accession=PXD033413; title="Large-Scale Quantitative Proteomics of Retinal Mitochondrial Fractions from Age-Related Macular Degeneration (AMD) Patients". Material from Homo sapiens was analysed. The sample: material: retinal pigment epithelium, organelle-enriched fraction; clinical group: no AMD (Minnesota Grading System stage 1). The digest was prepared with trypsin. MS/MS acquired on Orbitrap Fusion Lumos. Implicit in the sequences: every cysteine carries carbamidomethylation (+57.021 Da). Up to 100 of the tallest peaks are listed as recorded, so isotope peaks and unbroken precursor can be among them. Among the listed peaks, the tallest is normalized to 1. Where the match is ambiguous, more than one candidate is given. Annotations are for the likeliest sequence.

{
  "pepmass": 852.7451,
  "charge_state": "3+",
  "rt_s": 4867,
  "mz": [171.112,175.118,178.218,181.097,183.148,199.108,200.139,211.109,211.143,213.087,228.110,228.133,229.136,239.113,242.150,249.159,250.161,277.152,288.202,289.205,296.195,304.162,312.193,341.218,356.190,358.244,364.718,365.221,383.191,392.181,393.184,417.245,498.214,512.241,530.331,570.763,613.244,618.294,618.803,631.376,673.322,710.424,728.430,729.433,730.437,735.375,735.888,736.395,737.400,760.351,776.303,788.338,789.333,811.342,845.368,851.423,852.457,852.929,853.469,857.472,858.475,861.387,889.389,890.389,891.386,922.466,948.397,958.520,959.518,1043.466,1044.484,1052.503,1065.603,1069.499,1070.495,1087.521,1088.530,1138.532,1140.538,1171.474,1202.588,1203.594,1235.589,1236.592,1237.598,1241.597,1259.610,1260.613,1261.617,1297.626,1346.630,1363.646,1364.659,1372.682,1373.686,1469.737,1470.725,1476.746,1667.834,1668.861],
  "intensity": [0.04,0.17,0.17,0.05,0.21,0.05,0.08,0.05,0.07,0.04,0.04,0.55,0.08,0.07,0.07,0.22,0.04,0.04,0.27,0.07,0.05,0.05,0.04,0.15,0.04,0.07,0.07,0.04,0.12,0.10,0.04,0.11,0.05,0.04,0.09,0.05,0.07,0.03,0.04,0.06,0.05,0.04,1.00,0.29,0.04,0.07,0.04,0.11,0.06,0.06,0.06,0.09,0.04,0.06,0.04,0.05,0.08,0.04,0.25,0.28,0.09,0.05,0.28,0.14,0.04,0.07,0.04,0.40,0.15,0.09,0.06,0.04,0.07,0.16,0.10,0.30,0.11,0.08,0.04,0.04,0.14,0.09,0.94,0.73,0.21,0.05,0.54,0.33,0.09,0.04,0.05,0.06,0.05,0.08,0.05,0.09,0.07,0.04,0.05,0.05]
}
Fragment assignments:
y1+: 175.118
y2+: 304.162
y3+: 417.245
y4+: 530.331
y5+: 631.376
y6+: 728.430
y6++: 364.718
y7+: 857.472
y8+: 958.520
y10+: 1202.588
y11+: 1259.610
y12+: 1372.682
y13+: 1469.737
y13++: 735.375
y15+: 1667.834
y20++: 1140.538
b2+: 277.152
b3+: 392.181
b6+: 788.338
b7+: 889.389
b11+: 1297.626
y6-H2O+: 710.424
y11-H2O+: 1241.597
a2+: 249.159
a7+: 861.387
internal IG: 171.112
internal TP-H2O: 181.097
internal PI-CO: 183.148
internal TP: 199.108
internal PI: 211.143
internal HT: 239.113
internal TPI: 312.193
internal PIGD: 383.191
internal MQHT: 498.214
a2+ 13C: 250.161
y6++ 13C: 365.221
b3+ 13C: 393.184
y6+ 13C: 729.433
y6+ 13C2: 730.437
y7+ 13C: 858.475
b7+ 13C: 890.389
b7+ 13C2: 891.386
y8+ 13C: 959.518
y10+ 13C: 1203.594
y11+ 13C: 1260.613
y11+ 13C2: 1261.617
y12+ 13C: 1373.686
Interpretation: LYDMQHTPTPIGDETEPTIIER (confidence 99%)
Mods: none
Elemental formula: C111H174N28O39S
Calculated monoisotopic mass: 2555.2214 Da
Mass error: -3.1 ppm
Intensity explained: 50%
Cleavages seen: 16 of 21
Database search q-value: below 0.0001
From protein: GATOR2 complex protein MIOS (MIOS, Q9NXC5)
Location: 295-316
Measured neutral mass: 2555.213 Da
Order taken from the database: L1-Y2, M4-H6, P8-T9, D13-E14